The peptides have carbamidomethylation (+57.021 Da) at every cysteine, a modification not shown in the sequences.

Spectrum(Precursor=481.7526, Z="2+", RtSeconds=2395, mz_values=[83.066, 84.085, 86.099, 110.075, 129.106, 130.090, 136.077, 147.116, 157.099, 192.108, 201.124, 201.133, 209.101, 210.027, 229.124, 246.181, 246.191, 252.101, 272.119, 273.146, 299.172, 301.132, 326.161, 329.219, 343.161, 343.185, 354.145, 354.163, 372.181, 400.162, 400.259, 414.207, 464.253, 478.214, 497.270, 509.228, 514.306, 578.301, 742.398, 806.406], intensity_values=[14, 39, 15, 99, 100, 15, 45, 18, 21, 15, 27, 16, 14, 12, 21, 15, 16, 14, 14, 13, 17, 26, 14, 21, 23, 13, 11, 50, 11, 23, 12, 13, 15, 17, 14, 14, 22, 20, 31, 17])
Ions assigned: 246.18 [y2 +VK]; 464.25 [y4 +AM(ox)]; 578.30 [y5 +N]; 806.41 [y7 +DI]; 157.10 [b2 +GV]; 272.12 [b3 +D]; 329.22 [y3-CH4SO]; 86.10 [L/I immonium]
Sequence: GVDINAM(ox)VK
Reliability: 0.90
Molecular formula: C40H71N11O14S; Calculated mass: 961.4903 Da; Precursor error: +0.4 ppm; Explained intensity: 15%; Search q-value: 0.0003; Neutral mass: 961.491 Da

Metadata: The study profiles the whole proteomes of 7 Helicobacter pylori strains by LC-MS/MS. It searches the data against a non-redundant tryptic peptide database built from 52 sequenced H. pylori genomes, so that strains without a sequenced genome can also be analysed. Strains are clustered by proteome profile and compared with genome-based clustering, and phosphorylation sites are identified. Experimental condition: organism: Helicobacter pylori. Cleavage enzyme: trypsin.